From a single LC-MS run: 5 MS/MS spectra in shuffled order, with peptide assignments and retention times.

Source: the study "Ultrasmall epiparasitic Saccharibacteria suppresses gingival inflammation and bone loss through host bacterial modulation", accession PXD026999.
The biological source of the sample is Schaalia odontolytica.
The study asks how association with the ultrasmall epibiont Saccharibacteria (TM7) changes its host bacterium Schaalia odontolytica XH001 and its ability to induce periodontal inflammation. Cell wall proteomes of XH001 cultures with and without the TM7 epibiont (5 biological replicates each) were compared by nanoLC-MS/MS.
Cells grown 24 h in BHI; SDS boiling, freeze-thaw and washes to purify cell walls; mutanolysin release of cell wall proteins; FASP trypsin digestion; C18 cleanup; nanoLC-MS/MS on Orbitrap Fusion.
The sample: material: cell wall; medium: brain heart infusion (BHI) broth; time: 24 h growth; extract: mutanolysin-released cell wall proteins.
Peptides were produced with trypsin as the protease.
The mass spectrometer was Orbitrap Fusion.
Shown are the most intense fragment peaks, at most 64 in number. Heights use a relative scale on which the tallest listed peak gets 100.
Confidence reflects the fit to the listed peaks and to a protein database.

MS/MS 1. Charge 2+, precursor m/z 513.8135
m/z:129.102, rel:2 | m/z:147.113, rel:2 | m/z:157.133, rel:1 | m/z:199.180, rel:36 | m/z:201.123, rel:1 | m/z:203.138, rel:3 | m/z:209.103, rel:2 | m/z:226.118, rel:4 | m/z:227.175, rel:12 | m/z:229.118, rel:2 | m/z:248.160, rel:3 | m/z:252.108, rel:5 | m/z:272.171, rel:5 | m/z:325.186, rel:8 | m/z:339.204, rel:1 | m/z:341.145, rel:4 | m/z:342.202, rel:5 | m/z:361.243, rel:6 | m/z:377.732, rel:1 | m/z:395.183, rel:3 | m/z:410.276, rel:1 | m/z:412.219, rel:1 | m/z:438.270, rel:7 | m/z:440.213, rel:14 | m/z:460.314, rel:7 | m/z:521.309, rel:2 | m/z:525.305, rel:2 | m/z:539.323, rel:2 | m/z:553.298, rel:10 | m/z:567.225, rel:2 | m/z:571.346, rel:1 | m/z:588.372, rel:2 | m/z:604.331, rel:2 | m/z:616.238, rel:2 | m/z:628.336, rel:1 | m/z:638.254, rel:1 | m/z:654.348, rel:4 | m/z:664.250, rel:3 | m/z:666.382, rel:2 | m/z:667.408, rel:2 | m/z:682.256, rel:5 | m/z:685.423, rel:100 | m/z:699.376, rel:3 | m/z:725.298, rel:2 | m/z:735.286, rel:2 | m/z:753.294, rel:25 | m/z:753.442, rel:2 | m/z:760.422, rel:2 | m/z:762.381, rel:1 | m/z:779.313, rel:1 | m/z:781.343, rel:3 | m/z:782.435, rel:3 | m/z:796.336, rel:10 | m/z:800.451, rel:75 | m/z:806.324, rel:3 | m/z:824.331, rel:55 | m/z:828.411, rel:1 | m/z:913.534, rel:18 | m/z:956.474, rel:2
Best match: LLDPQVITK
ID confidence: 0.99
Alternative assignments: nothing close
Marked peaks:
m/z:129.102, rel:2, label:y1-H2O | m/z:147.113, rel:2, label:y1 | m/z:157.133, rel:1, label:none | m/z:199.180, rel:36, label:a2 | m/z:201.123, rel:1, label:int. LD-CO | m/z:203.138, rel:3, label:none | m/z:209.103, rel:2, label:none | m/z:226.118, rel:4, label:int. PQ | m/z:227.175, rel:12, label:b2 | m/z:229.118, rel:2, label:int. LD | m/z:248.160, rel:3, label:y2 | m/z:252.108, rel:5, label:none | m/z:272.171, rel:5, label:none | m/z:325.186, rel:8, label:int. PQV | m/z:339.204, rel:1, label:none | m/z:341.145, rel:4, label:int. DPQ | m/z:342.202, rel:5, label:b3 | m/z:361.243, rel:6, label:y3 | m/z:377.732, rel:1, label:none | m/z:395.183, rel:3, label:none | m/z:410.276, rel:1, label:none | m/z:412.219, rel:1, label:none | m/z:438.270, rel:7, label:int. PQVI | m/z:440.213, rel:14, label:int. DPQV | m/z:460.314, rel:7, label:y4 | m/z:521.309, rel:2, label:none | m/z:525.305, rel:2, label:none | m/z:539.323, rel:2, label:none | m/z:553.298, rel:10, label:none | m/z:567.225, rel:2, label:none | m/z:571.346, rel:1, label:y5-NH3 | m/z:588.372, rel:2, label:y5 | m/z:604.331, rel:2, label:none | m/z:616.238, rel:2, label:none | m/z:628.336, rel:1, label:none | m/z:638.254, rel:1, label:none | m/z:654.348, rel:4, label:none | m/z:664.250, rel:3, label:none | m/z:666.382, rel:2, label:b6 | m/z:667.408, rel:2, label:y6-H2O | m/z:682.256, rel:5, label:none | m/z:685.423, rel:100, label:y6 | m/z:699.376, rel:3, label:none | m/z:725.298, rel:2, label:none | m/z:735.286, rel:2, label:none | m/z:753.294, rel:25, label:none | m/z:753.442, rel:2, label:none | m/z:760.422, rel:2, label:none | m/z:762.381, rel:1, label:none | m/z:779.313, rel:1, label:none | m/z:781.343, rel:3, label:none | m/z:782.435, rel:3, label:y7-H2O | m/z:796.336, rel:10, label:none | m/z:800.451, rel:75, label:y7 | m/z:806.324, rel:3, label:none | m/z:824.331, rel:55, label:none | m/z:828.411, rel:1, label:none | m/z:913.534, rel:18, label:y8 | m/z:956.474, rel:2, label:none
RT: 153.0 min

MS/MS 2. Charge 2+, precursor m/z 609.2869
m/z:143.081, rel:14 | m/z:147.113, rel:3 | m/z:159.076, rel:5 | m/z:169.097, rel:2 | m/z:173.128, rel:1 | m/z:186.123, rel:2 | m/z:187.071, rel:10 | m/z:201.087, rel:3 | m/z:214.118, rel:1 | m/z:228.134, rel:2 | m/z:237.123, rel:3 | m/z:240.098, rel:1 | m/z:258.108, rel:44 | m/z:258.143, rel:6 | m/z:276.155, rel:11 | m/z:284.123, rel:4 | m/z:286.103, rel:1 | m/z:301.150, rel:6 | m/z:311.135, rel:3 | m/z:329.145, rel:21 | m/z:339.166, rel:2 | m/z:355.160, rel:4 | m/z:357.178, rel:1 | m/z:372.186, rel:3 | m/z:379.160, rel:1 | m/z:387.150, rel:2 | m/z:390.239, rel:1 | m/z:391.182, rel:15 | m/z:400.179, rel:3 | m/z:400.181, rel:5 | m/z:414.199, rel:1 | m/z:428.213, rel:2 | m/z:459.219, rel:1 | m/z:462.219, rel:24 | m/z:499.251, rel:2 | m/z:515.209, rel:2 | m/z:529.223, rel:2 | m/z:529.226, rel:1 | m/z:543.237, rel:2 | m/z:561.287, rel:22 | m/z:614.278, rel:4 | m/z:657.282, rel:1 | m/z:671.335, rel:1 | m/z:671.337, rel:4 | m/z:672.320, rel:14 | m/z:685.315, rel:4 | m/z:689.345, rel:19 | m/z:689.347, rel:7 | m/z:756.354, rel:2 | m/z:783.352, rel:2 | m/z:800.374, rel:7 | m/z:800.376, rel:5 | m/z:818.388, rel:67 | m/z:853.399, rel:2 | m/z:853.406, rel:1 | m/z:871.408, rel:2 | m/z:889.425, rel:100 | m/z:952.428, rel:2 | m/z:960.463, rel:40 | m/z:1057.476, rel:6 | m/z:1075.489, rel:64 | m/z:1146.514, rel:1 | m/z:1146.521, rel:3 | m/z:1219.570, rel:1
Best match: AADAAEQVADEK
ID confidence: 0.99
Alternative assignments: nothing close
Marked peaks:
m/z:143.081, rel:14, label:b2 | m/z:147.113, rel:3, label:y1 | m/z:159.076, rel:5, label:int. AD-CO | m/z:169.097, rel:2, label:none | m/z:173.128, rel:1, label:none | m/z:186.123, rel:2, label:none | m/z:187.071, rel:10, label:int. AD | m/z:201.087, rel:3, label:int. AE | m/z:214.118, rel:1, label:none | m/z:228.134, rel:2, label:int. QV | m/z:237.123, rel:3, label:none | m/z:240.098, rel:1, label:b3-H2O | m/z:258.108, rel:44, label:b3 | m/z:258.143, rel:6, label:y2-H2O | m/z:276.155, rel:11, label:y2 | m/z:284.123, rel:4, label:none | m/z:286.103, rel:1, label:none | m/z:301.150, rel:6, label:a4 | m/z:311.135, rel:3, label:b4-H2O | m/z:329.145, rel:21, label:b4 | m/z:339.166, rel:2, label:int. EQV-H2O | m/z:355.160, rel:4, label:none | m/z:357.178, rel:1, label:int. EQV | m/z:372.186, rel:3, label:a5 | m/z:379.160, rel:1, label:none | m/z:387.150, rel:2, label:int. DAAE | m/z:390.239, rel:1, label:none | m/z:391.182, rel:15, label:y3 | m/z:400.179, rel:3, label:none | m/z:400.181, rel:5, label:b5 | m/z:414.199, rel:1, label:int. QVAD | m/z:428.213, rel:2, label:int. AEQV | m/z:459.219, rel:1, label:none | m/z:462.219, rel:24, label:y4 | m/z:499.251, rel:2, label:none | m/z:515.209, rel:2, label:none | m/z:529.223, rel:2, label:none | m/z:529.226, rel:1, label:b6 | m/z:543.237, rel:2, label:none | m/z:561.287, rel:22, label:y5 | m/z:614.278, rel:4, label:none | m/z:657.282, rel:1, label:b7 | m/z:671.335, rel:1, label:y6-H2O | m/z:671.337, rel:4, label:none | m/z:672.320, rel:14, label:y6-NH3 | m/z:685.315, rel:4, label:none | m/z:689.345, rel:19, label:none | m/z:689.347, rel:7, label:y6 | m/z:756.354, rel:2, label:b8 | m/z:783.352, rel:2, label:none | m/z:800.374, rel:7, label:none | m/z:800.376, rel:5, label:y7-H2O | m/z:818.388, rel:67, label:y7 | m/z:853.399, rel:2, label:none | m/z:853.406, rel:1, label:none | m/z:871.408, rel:2, label:y8-H2O | m/z:889.425, rel:100, label:y8 | m/z:952.428, rel:2, label:none | m/z:960.463, rel:40, label:y9 | m/z:1057.476, rel:6, label:y10-H2O | m/z:1075.489, rel:64, label:y10 | m/z:1146.514, rel:1, label:none | m/z:1146.521, rel:3, label:y11 | m/z:1219.570, rel:1, label:none
RT: 119.7 min

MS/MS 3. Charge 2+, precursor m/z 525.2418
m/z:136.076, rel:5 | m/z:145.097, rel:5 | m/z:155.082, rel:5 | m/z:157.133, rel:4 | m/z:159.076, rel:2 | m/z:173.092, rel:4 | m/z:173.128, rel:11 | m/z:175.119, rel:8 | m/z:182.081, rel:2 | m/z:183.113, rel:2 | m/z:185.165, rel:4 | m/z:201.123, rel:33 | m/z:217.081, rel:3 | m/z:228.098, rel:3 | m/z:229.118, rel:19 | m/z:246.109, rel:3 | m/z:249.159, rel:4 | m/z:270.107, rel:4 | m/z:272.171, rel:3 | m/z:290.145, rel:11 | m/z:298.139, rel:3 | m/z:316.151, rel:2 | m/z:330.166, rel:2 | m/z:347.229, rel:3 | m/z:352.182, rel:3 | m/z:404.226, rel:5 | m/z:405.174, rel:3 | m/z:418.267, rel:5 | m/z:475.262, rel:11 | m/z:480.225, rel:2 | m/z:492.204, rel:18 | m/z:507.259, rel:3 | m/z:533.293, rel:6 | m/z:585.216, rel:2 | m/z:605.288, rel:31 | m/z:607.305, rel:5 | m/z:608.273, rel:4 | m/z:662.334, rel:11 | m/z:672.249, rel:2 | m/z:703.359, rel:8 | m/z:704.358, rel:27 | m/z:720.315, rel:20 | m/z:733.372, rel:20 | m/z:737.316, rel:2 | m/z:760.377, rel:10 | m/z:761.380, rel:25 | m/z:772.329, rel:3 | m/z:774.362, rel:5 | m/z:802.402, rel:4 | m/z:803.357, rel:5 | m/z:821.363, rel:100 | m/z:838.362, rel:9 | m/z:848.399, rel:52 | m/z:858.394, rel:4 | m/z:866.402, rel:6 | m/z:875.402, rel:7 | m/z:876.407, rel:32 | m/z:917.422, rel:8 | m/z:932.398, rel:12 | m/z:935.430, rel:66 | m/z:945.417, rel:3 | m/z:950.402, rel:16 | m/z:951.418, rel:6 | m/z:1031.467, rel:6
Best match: VETDLSDDR
ID confidence: 0.99
Alternative assignments: nothing close
Marked peaks:
m/z:136.076, rel:5, label:none | m/z:145.097, rel:5, label:none | m/z:155.082, rel:5, label:none | m/z:157.133, rel:4, label:none | m/z:159.076, rel:2, label:none | m/z:173.092, rel:4, label:none | m/z:173.128, rel:11, label:none | m/z:175.119, rel:8, label:y1 | m/z:182.081, rel:2, label:none | m/z:183.113, rel:2, label:none | m/z:185.165, rel:4, label:none | m/z:201.123, rel:33, label:a2 | m/z:217.081, rel:3, label:none | m/z:228.098, rel:3, label:none | m/z:229.118, rel:19, label:b2 | m/z:246.109, rel:3, label:none | m/z:249.159, rel:4, label:none | m/z:270.107, rel:4, label:none | m/z:272.171, rel:3, label:none | m/z:290.145, rel:11, label:y2 | m/z:298.139, rel:3, label:int. DLS-H2O | m/z:316.151, rel:2, label:int. DLS | m/z:330.166, rel:2, label:b3 | m/z:347.229, rel:3, label:none | m/z:352.182, rel:3, label:none | m/z:404.226, rel:5, label:none | m/z:405.174, rel:3, label:y3 | m/z:418.267, rel:5, label:none | m/z:475.262, rel:11, label:none | m/z:480.225, rel:2, label:none | m/z:492.204, rel:18, label:y4 | m/z:507.259, rel:3, label:none | m/z:533.293, rel:6, label:none | m/z:585.216, rel:2, label:none | m/z:605.288, rel:31, label:y5 | m/z:607.305, rel:5, label:none | m/z:608.273, rel:4, label:none | m/z:662.334, rel:11, label:none | m/z:672.249, rel:2, label:none | m/z:703.359, rel:8, label:none | m/z:704.358, rel:27, label:none | m/z:720.315, rel:20, label:y6 | m/z:733.372, rel:20, label:none | m/z:737.316, rel:2, label:none | m/z:760.377, rel:10, label:none | m/z:761.380, rel:25, label:none | m/z:772.329, rel:3, label:none | m/z:774.362, rel:5, label:none | m/z:802.402, rel:4, label:none | m/z:803.357, rel:5, label:y7-H2O | m/z:821.363, rel:100, label:y7 | m/z:838.362, rel:9, label:none | m/z:848.399, rel:52, label:none | m/z:858.394, rel:4, label:none | m/z:866.402, rel:6, label:none | m/z:875.402, rel:7, label:none | m/z:876.407, rel:32, label:none | m/z:917.422, rel:8, label:none | m/z:932.398, rel:12, label:y8-H2O | m/z:935.430, rel:66, label:none | m/z:945.417, rel:3, label:none | m/z:950.402, rel:16, label:y8 | m/z:951.418, rel:6, label:none | m/z:1031.467, rel:6, label:none
RT: 128.1 min

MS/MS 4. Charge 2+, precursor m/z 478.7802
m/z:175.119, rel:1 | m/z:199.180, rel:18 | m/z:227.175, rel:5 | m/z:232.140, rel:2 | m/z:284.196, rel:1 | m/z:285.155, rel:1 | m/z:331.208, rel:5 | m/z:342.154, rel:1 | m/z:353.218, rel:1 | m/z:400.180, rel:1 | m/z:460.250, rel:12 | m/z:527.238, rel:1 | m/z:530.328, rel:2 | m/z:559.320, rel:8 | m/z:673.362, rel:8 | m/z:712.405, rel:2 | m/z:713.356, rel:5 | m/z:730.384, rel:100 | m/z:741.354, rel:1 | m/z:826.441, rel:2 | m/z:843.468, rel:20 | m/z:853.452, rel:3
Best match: LLGNVEVGR
ID confidence: 0.99
Alternative assignments: nothing close
Marked peaks:
m/z:175.119, rel:1, label:y1 | m/z:199.180, rel:18, label:a2 | m/z:227.175, rel:5, label:b2 | m/z:232.140, rel:2, label:y2 | m/z:284.196, rel:1, label:b3 | m/z:285.155, rel:1, label:int. LGN | m/z:331.208, rel:5, label:y3 | m/z:342.154, rel:1, label:none | m/z:353.218, rel:1, label:none | m/z:400.180, rel:1, label:int. GNVE | m/z:460.250, rel:12, label:y4 | m/z:527.238, rel:1, label:none | m/z:530.328, rel:2, label:none | m/z:559.320, rel:8, label:y5 | m/z:673.362, rel:8, label:y6 | m/z:712.405, rel:2, label:none | m/z:713.356, rel:5, label:y7-NH3 | m/z:730.384, rel:100, label:y7 | m/z:741.354, rel:1, label:none | m/z:826.441, rel:2, label:y8-NH3 | m/z:843.468, rel:20, label:y8 | m/z:853.452, rel:3, label:none
RT: 151.8 min

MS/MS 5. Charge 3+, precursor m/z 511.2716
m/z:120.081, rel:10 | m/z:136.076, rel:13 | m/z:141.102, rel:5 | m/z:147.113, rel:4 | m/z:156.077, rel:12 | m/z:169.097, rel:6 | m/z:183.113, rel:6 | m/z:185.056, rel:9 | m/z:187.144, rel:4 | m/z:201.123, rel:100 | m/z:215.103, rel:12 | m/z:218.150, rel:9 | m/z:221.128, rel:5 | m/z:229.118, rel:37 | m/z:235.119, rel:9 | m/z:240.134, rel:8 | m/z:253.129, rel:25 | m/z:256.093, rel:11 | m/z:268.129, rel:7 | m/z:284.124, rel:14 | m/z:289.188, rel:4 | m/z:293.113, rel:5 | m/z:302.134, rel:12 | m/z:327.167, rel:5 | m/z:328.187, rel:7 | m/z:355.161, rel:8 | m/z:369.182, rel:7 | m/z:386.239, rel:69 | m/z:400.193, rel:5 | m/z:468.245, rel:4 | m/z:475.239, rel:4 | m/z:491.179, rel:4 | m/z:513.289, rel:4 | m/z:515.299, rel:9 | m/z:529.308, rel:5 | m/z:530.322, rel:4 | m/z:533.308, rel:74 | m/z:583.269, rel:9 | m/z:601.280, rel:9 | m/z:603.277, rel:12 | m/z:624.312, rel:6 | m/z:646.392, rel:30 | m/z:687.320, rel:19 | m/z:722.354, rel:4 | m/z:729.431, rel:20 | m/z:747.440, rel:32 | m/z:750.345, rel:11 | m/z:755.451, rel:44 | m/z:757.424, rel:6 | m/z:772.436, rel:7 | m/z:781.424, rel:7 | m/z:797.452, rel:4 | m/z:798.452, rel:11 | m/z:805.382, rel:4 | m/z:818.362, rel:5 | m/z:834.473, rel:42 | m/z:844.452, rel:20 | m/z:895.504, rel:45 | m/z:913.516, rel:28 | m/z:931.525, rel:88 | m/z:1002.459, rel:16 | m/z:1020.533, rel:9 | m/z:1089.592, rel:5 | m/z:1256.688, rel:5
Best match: DLVDSAPSTIFPAAK
ID confidence: 0.99
Alternative assignments: nothing close
Marked peaks:
m/z:120.081, rel:10, label:imm(F) | m/z:136.076, rel:13, label:none | m/z:141.102, rel:5, label:int. AP-CO | m/z:147.113, rel:4, label:y1 | m/z:156.077, rel:12, label:none | m/z:169.097, rel:6, label:int. AP | m/z:183.113, rel:6, label:none | m/z:185.056, rel:9, label:none | m/z:187.144, rel:4, label:none | m/z:201.123, rel:100, label:a2 | m/z:215.103, rel:12, label:int. VD | m/z:218.150, rel:9, label:y2 | m/z:221.128, rel:5, label:none | m/z:229.118, rel:37, label:b2 | m/z:235.119, rel:9, label:none | m/z:240.134, rel:8, label:int. PAA | m/z:253.129, rel:25, label:none | m/z:256.093, rel:11, label:none | m/z:268.129, rel:7, label:none | m/z:284.124, rel:14, label:int. VDS-H2O | m/z:289.188, rel:4, label:y3 | m/z:293.113, rel:5, label:none | m/z:302.134, rel:12, label:int. VDS | m/z:327.167, rel:5, label:none | m/z:328.187, rel:7, label:b3 | m/z:355.161, rel:8, label:none | m/z:369.182, rel:7, label:none | m/z:386.239, rel:69, label:y4 | m/z:400.193, rel:5, label:none | m/z:468.245, rel:4, label:none | m/z:475.239, rel:4, label:none | m/z:491.179, rel:4, label:none | m/z:513.289, rel:4, label:none | m/z:515.299, rel:9, label:none | m/z:529.308, rel:5, label:none | m/z:530.322, rel:4, label:none | m/z:533.308, rel:74, label:y5 | m/z:583.269, rel:9, label:b6-H2O | m/z:601.280, rel:9, label:b6 | m/z:603.277, rel:12, label:none | m/z:624.312, rel:6, label:none | m/z:646.392, rel:30, label:y6 | m/z:687.320, rel:19, label:none | m/z:722.354, rel:4, label:none | m/z:729.431, rel:20, label:y7-H2O | m/z:747.440, rel:32, label:y7 | m/z:750.345, rel:11, label:none | m/z:755.451, rel:44, label:none | m/z:757.424, rel:6, label:none | m/z:772.436, rel:7, label:none | m/z:781.424, rel:7, label:none | m/z:797.452, rel:4, label:none | m/z:798.452, rel:11, label:none | m/z:805.382, rel:4, label:none | m/z:818.362, rel:5, label:none | m/z:834.473, rel:42, label:y8 | m/z:844.452, rel:20, label:none | m/z:895.504, rel:45, label:none | m/z:913.516, rel:28, label:y9-H2O | m/z:931.525, rel:88, label:y9 | m/z:1002.459, rel:16, label:none | m/z:1020.533, rel:9, label:none | m/z:1089.592, rel:5, label:y11 | m/z:1256.688, rel:5, label:none
RT: 155.0 min